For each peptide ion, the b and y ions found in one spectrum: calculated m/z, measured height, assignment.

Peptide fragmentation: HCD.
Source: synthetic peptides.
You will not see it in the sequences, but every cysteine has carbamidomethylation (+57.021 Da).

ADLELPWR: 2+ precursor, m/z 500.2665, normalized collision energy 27
175.12 | 5 y(1)
187.07 | 12 b(2)
286.17 | 3 y(4)++
300.16 | 18 b(3)
361.20 | 3 y(2)
407.23 | 7 y(6)++
429.20 | 20 b(4)
458.25 | 100 y(3)
542.28 | 6 b(5)
571.34 | 69 y(4)
700.38 | 56 y(5)
813.46 | 21 y(6)
928.49 | 4 y(7)

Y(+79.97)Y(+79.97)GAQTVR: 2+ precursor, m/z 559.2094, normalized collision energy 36
175.12 | 58 y(1)
274.19 | 10 y(2)
375.24 | 25 y(3)
487.07 | 15 b(2)
503.29 | 22 y(4)
544.09 | 20 b(3)
574.33 | 16 y(5)
615.13 | 2 b(4)
631.35 | 100 y(6)
874.38 | 36 y(7)

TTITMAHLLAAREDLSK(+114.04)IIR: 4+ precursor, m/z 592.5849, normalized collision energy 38
175.12 | 9 y(1)
203.10 | 25 b(2)
288.20 | 5 y(2)
401.29 | 3 y(3)
583.68 | 26 y(14)+++
607.35 | 12 y(15)+++
622.36 | 4 y(9)++
643.42 | 3 y(4)
651.04 | 8 y(16)+++
657.88 | 8 y(10)++
684.72 | 28 y(17)+++
693.40 | 39 y(11)++
722.41 | 13 y(18)+++
730.46 | 5 y(5)
749.94 | 100 y(12)++
806.48 | 100 y(13)++
843.54 | 16 y(6)
875.01 | 68 y(14)++
910.53 | 55 y(15)++
958.57 | 4 y(7)
976.05 | 38 y(16)++
1026.57 | 37 y(17)++
1087.61 | 3 y(8)

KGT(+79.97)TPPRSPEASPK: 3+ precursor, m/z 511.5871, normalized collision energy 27
147.11 | 9 y(1)
186.12 | 32 b(2)
244.17 | 46 y(2)
331.20 | 8 y(3)
367.14 | 22 b(3)
402.23 | 21 y(4)
409.70 | 6 b(7)++
436.24 | 4 y(8)++
453.22 | 4 b(8)++
468.19 | 7 b(4)
484.76 | 8 y(9)++
533.29 | 71 y(10)++
566.26 | 26 b(10)++
583.81 | 100 y(11)++
601.78 | 15 b(11)++
628.33 | 11 y(6)
645.30 | 52 b(12)++
674.32 | 5 y(12)++
693.82 | 5 b(13)++
702.83 | 40 y(13)++
715.36 | 11 y(7)

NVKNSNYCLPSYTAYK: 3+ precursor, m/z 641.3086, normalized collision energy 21
147.11 | 2 y(1)
214.12 | 5 b(2)
310.18 | 1 y(2)
329.17 | 1 b(6)++
410.70 | 7 b(7)++
415.21 | 40 y(7)++
471.75 | 5 y(8)++
490.72 | 18 b(8)++
547.26 | 12 b(9)++
551.77 | 2 y(9)++
633.30 | 17 y(10)++
645.32 | 2 y(5)
657.33 | 9 b(6)
732.36 | 2 y(6)
820.39 | 7 b(7)
829.41 | 100 y(7)
854.90 | 7 y(14)++
942.49 | 14 y(8)
980.43 | 12 b(8)
1093.51 | 10 b(9)
1102.52 | 6 y(9)

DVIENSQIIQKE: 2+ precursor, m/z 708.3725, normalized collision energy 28
148.06 | 5 y(1)
215.10 | 100 b(2)
276.16 | 94 y(2)
328.19 | 41 b(3)
404.21 | 45 y(3)
457.23 | 16 b(4)
517.30 | 53 y(4)
544.78 | 2 y(9)++
571.27 | 6 b(5)
601.32 | 14 y(10)++
630.38 | 21 y(5)
658.30 | 10 b(6)
758.44 | 10 y(6)
786.36 | 10 b(7)
845.47 | 25 y(7)
899.45 | 18 b(8)
959.52 | 60 y(8)
1012.53 | 6 b(9)
1088.56 | 69 y(9)
1140.59 | 2 b(10)
1201.64 | 27 y(10)

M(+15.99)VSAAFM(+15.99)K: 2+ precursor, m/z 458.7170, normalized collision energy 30
147.11 | 35 y(1)
247.11 | 28 b(2)
294.15 | 23 y(2)
334.14 | 10 b(3)
441.22 | 28 y(3)
512.25 | 24 y(4)
583.29 | 21 y(5)
670.32 | 100 y(6)
769.39 | 13 y(7)

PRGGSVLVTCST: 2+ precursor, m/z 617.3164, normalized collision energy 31
120.07 | 19 y(1)
207.10 | 24 y(2)
334.20 | 17 b(7)++
367.13 | 32 y(3)
383.73 | 27 b(8)++
434.26 | 23 b(9)++
455.24 | 4 b(5)
468.18 | 23 y(4)
514.27 | 6 b(10)++
554.30 | 25 b(6)
557.79 | 7 b(11)++
567.24 | 3 y(5)
667.39 | 71 b(7)
680.33 | 5 y(6)
766.46 | 100 b(8)
867.50 | 39 b(9)
1027.54 | 10 b(10)
1114.57 | 3 b(11)

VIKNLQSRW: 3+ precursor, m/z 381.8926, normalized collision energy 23
213.16 | 5 b(2)
448.23 | 20 y(3)
455.30 | 3 b(4)
466.26 | 100 y(7)++
522.80 | 89 y(8)++
568.38 | 1 b(5)
576.29 | 9 y(4)
689.37 | 5 y(5)
803.42 | 17 y(6)